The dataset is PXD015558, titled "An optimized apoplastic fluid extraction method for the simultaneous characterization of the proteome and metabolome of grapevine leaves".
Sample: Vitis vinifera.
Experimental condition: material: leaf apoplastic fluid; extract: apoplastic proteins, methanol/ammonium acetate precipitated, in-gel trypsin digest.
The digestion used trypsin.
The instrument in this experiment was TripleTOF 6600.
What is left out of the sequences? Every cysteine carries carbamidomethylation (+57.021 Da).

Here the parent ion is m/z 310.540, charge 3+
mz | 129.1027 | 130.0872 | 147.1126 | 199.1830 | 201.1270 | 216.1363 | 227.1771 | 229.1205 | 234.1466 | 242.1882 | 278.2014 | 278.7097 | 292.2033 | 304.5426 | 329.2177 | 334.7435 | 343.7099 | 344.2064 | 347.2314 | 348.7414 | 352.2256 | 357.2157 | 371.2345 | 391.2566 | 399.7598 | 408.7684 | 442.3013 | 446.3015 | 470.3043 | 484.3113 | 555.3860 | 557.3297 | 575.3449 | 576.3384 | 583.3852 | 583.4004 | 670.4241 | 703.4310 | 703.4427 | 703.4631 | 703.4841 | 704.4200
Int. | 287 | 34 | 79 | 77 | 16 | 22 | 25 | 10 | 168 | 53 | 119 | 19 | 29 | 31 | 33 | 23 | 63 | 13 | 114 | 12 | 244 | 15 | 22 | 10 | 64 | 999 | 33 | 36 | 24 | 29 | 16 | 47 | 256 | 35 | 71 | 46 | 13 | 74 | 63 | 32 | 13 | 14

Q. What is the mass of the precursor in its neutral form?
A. (m/z − 1.00728) × 3 = 928.598 Da.

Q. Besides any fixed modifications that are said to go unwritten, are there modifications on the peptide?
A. No, nothing to report.

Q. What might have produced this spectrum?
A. ILKEVLSK (99%)

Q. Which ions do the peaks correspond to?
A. {"129.10": "y(1)-H2O", "130.09": "y(1)-NH3", "147.11": "y(1)", "199.18": "a(2)", "201.13": "internal-LS", "216.14": "y(2)-H2O", "227.18": "b(2)", "229.12": "internal-EV", "234.15": "y(2)", "242.19": "internal-LK", "292.20": "b(5)++", "304.54": "p-H2O+++", "329.22": "y(3)-H2O", "343.71": "y(6)-NH3++", "344.21": "y(6)-NH3++ 13C", "347.23": "y(3)", "348.74": "b(6)++", "352.23": "y(6)++", "357.22": "internal-KEV", "371.23": "internal-LKE", "399.76": "y(7)-H2O++", "408.77": "y(7)++", "446.30": "y(4)", "470.30": "internal-LKEV", "484.31": "b(4)", "555.39": "a(5)", "557.33": "y(5)-H2O", "575.34": "y(5)", "576.34": "y(5) 13C", "583.39": "b(5)", "703.43": "y(6)"}

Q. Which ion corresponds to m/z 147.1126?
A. The peak at m/z 147.1126 comes from y(1), that is, the last residue (K), charge 1+.